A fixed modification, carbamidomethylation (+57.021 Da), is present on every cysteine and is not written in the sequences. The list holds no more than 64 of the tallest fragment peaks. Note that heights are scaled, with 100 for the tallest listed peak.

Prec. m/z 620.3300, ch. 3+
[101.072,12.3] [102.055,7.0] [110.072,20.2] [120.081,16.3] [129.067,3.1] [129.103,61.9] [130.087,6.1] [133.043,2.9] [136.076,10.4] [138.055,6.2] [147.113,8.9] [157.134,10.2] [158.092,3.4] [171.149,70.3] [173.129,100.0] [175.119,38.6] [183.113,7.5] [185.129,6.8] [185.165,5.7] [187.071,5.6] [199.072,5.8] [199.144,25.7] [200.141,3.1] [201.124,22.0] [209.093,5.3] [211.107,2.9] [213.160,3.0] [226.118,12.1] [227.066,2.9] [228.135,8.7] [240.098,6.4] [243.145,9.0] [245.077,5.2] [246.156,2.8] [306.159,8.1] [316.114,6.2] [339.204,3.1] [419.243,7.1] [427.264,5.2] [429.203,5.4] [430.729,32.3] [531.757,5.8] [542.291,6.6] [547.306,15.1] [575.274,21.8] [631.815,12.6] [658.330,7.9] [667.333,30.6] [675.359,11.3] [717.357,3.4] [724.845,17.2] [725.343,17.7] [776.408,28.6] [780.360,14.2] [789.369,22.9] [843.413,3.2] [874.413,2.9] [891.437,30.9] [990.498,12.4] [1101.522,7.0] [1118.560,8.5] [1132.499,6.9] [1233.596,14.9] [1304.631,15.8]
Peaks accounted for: y(1) = 175.119, y(2) = 306.159, y(3) = 419.243, y(4) = 547.306, y(5) = 675.359, y(6) = 776.408, y(7) = 891.437, y(8) = 990.498, y(9) = 1118.560, y(10) = 1233.596, y(11) = 1304.631, b(2) = 199.144, b(10)++ = 542.291, y(1)-NH3 = 158.092, y(5)-NH3 = 658.330, y(7)-NH3 = 874.413, y(9)-NH3 = 1101.522, a(2) = 171.149, imm(Q) = 101.072
Candidate sequences:
  VVLN[Deamidated]KADQVDTQQLMR (95%)
Formula: C78H135N23O27S
Residues whose order the peaks leave open: L3-K5

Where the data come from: This one is from Homo sapiens. Sample details: material: peripheral blood mononuclear cells; treatment: inflammatory stimulation; extract: cytoplasmic protein fraction; method: Q Exactive, shotgun LC-MS/MS. Protease used: trypsin. How were the ions fragmented? By HCD.